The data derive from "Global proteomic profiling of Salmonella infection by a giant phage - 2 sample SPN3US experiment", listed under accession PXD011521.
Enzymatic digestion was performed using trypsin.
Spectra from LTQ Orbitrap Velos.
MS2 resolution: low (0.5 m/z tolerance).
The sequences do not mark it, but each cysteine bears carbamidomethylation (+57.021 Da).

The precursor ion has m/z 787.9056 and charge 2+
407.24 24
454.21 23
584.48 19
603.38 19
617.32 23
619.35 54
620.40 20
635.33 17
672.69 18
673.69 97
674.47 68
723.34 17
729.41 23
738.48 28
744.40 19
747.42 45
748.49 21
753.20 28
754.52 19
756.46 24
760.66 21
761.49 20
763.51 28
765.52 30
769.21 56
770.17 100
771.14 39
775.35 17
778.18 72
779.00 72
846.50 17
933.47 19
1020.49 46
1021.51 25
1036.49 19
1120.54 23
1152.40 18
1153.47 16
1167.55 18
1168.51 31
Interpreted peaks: none
Putative peptide: no peptide assigned
Measured neutral mass: 1573.797 Da